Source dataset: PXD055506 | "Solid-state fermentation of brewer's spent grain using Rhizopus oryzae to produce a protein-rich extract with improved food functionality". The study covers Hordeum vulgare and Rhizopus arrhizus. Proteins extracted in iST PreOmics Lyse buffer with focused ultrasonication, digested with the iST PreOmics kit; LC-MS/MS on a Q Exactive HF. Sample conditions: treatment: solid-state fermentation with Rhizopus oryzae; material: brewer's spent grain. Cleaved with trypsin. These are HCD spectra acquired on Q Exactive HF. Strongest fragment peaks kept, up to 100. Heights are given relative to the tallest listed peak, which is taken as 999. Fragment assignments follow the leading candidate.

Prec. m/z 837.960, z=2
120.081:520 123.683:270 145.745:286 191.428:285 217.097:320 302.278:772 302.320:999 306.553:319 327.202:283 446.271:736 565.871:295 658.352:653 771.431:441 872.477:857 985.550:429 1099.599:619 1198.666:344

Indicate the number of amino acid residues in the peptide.
Its length is 15 residues.

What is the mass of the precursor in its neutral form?
Neutral mass = 2 × (m/z − 1.00728) = 1673.905 Da.

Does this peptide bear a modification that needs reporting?
No, none to report.

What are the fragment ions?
[(120.081, "Imm-F"), (217.097, "b2-H2O"), (327.202, "internal IVN"), (446.271, "y4"), (658.352, "y6"), (771.431, "y7"), (872.477, "y8"), (985.550, "y9"), (1099.599, "y10"), (1198.666, "y11")]

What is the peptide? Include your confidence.
FSEIVNLTLPDGTIR, confident, 99%

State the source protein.
Vacuolar proton pump subunit B (G6F51_008970, A0A9P7BSX9, Rhizopus oryzae), residues 51 to 65.

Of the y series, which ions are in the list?
y4, y6, y7, y8, y9, y10 and y11.

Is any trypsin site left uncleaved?
No missed sites.

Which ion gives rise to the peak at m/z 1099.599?
mz=1099.599; ion=y10; description=the last 10 residues (NLTLPDGTIR), charge 1+